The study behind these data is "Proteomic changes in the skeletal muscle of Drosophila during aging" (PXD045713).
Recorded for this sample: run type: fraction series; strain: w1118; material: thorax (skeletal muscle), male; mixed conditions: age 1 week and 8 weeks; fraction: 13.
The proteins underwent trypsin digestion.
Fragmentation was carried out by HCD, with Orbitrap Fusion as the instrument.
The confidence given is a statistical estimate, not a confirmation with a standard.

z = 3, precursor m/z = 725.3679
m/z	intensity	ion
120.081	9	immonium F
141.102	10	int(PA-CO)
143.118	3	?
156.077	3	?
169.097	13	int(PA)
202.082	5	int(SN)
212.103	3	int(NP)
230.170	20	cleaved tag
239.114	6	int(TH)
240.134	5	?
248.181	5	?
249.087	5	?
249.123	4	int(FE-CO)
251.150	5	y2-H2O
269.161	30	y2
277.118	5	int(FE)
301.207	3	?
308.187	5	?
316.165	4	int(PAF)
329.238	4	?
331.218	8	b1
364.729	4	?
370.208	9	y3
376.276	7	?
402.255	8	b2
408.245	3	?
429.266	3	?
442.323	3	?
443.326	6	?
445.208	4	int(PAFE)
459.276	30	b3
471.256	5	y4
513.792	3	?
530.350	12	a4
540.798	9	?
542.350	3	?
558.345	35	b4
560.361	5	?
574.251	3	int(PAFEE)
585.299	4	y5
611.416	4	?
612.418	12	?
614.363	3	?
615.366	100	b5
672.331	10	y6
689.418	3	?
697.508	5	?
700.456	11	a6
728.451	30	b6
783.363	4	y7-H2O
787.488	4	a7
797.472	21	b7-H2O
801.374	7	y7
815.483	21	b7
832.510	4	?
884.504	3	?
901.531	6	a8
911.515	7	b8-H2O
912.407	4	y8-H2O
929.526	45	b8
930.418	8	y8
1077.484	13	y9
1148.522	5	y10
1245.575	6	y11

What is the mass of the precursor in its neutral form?
Neutral mass = 3 × (m/z − 1.00728) = 2173.082 Da.

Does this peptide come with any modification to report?
Yes. Modification(s): a TMT 6/10/11-plex tag on the N-terminus.

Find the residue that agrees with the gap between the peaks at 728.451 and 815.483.
Measured gap 87.032 versus residue mass 87.032: a match to serine (S).

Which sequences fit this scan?
(tmt)-TAGVGLSNPAFEESNTTHL
Confidence in the match: very strong, 99%

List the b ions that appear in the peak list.
b1, b2, b3, b4, b5, b6, b7 and b8.

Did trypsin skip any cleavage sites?
No missed cleavages.

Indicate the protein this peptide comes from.
Uncharacterized protein, isoform B (Glug, A0A0B4KGW3), residues 698 to 716.

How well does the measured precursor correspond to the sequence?
Calculated m/z: 725.3691; error: -1.6 ppm.